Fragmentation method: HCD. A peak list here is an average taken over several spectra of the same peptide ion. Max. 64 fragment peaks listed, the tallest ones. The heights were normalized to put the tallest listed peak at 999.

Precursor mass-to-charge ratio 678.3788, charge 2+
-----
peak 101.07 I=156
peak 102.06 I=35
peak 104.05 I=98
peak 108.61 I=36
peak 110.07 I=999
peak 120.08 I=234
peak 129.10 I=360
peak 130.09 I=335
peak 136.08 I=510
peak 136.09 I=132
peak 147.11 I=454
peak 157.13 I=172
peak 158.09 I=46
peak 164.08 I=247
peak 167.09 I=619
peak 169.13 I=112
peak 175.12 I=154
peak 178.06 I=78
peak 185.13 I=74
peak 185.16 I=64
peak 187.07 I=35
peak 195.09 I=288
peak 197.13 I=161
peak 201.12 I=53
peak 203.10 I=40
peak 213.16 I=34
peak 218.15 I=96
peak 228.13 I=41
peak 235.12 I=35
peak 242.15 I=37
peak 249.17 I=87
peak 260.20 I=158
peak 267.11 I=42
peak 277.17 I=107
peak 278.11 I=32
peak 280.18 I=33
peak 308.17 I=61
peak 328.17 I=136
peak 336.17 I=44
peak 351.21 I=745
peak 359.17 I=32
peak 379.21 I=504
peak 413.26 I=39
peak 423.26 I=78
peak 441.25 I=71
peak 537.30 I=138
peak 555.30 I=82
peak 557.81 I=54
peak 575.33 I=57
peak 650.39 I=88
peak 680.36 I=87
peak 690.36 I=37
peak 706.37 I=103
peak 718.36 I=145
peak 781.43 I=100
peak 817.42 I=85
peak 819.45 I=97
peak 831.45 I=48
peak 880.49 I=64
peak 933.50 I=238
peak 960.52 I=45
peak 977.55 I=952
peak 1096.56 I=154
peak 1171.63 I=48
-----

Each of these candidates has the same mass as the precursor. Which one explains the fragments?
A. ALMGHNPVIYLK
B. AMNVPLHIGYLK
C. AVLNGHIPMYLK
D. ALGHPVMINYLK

Candidate D, ALGHPVMINYLK. b and y ions matched in the spectrum: 7 for A, 5 for B, 5 for C and 18 for D.

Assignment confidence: firm, 99%
Fragment ions:
110.07 imm(H)
977.55 y8
351.21 a4
167.09 int GH-CO
136.08 imm(Y)
379.21 b4
147.11 y1
129.10 y1-H2O
130.09 y1-NH3
195.09 int GH
933.50 b9
157.13 a2
197.13 int PV
260.20 y2
1096.56 b10
718.36 int PVMINY
537.30 y4
328.17 int PVM
169.13 int PV-CO
706.37 b7
781.43 y6
104.05 imm(M)
819.45 b8
650.39 y5
555.30 int PVMIN
423.26 y3
185.13 b2
441.25 int PVMI
880.49 y7
308.17 int LGH
575.33 b6
557.81 y9^2
1171.63 y10
960.52 y8-NH3
228.13 int IN
242.15 b3
235.12 int HP
278.11 int NY
359.17 int MIN